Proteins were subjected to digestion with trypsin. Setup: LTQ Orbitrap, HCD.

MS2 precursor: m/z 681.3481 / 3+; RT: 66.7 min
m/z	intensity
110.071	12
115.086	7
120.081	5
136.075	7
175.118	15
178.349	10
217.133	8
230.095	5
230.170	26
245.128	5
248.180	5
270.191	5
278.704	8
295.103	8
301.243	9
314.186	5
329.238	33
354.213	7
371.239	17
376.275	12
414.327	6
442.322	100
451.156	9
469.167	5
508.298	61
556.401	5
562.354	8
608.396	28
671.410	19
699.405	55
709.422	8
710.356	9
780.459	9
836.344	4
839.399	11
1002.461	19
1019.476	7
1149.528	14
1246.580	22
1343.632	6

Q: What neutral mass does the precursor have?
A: From (m/z − 1.00728) × 3 we get 2041.022 Da.

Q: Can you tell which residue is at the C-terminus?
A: That is arginine (R).

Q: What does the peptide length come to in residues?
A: Number of residues: 15.

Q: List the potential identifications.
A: [TMT6plex]-VIPC[Carbamidomethyl]PPFYESDHPVR (99%)

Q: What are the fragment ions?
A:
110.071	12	Imm-H
115.086	7	unassigned
120.081	5	Imm-F
136.075	7	Imm-Y
175.118	15	y1
178.349	10	unassigned
217.133	8	PF-CO internal
230.095	5	unassigned
230.170	26	cleaved tag
245.128	5	PF internal
248.180	5	unassigned
270.191	5	unassigned
278.704	8	unassigned
295.103	8	unassigned
301.243	9	a1
314.186	5	unassigned
329.238	33	b1
354.213	7	y3-NH3
371.239	17	y3
376.275	12	unassigned
414.327	6	a2
442.322	100	b2
451.156	9	unassigned
469.167	5	ESDH internal
508.298	61	y4
556.401	5	unassigned
562.354	8	unassigned
608.396	28	unassigned
671.410	19	a4
699.405	55	b4
709.422	8	unassigned
710.356	9	y6
780.459	9	unassigned
836.344	4	unassigned
839.399	11	y7
1002.461	19	y8
1019.476	7	unassigned
1149.528	14	y9
1246.580	22	y10
1343.632	6	y11

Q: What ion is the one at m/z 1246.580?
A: m/z 1246.580, ion y10, the last 10 residues (PFYESDHPVR), charge 1+.

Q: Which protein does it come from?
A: Nuclear pore complex protein Nup214 (NUP214, P35658, Homo sapiens), residues 228 to 242; the same sequence is also encoded elsewhere (other genes: 1).

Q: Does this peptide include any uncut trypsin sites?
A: No site was missed.